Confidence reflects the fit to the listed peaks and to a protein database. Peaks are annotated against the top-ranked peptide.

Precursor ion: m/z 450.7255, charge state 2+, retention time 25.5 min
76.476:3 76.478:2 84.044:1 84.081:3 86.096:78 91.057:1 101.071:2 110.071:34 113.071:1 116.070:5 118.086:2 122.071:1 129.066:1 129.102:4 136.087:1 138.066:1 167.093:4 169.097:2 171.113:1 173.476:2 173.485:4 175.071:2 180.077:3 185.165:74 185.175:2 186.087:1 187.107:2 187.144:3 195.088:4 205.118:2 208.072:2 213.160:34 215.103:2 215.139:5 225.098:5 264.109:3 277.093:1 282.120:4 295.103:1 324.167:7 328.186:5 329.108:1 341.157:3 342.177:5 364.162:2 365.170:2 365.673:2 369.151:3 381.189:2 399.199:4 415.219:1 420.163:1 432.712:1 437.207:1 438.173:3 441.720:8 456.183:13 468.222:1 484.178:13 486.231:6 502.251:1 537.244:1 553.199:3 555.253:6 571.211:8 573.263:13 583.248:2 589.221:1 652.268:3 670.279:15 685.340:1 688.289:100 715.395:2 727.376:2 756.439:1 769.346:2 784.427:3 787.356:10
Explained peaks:
86.096	immonium L/I
110.071	immonium H
118.086	y1
167.093	internal GH-CO
175.071	internal SS
185.165	a2
187.107	y2-H2O
195.088	internal GH
205.118	y2
213.160	b2
215.103	internal VD
225.098	internal HS
264.109	internal SGH-H2O
282.120	internal SGH
324.167	y3-H2O
328.186	b3
342.177	y3
369.151	internal SSGH
381.189	y4-H2O
399.199	y4
415.219	b4
441.720	precursor-H2O^2
468.222	y5-H2O
486.231	y5
502.251	b5
555.253	y6-H2O
573.263	y6
670.279	y7-H2O
688.289	y7
769.346	y8-H2O
787.356	y8
Candidates: {"LVDSSGHSV": 0.99}
Formula: C37H61N11O15; Bond coverage: 8 of 8; Source protein: Protein NPAT (NPAT, Q14207); Residues: 1010-1018; Protein's organism: Homo sapiens; Observed mass: 899.436 Da

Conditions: Source organism: Homo sapiens. Sample details: run type: fraction series; strain: SK-N-MC expressing HLA-A*02:01; material: cells; health: Ewing sarcoma; treatment: interferon gamma; dose: 100 IU/mL; time: 24 h; extract: HLA class I peptides (bb7.2 immunoprecipitation); fraction: 9. Which protease was used? None; the peptides were measured undigested. Fragmentation by HCD; spectra measured on Orbitrap Fusion.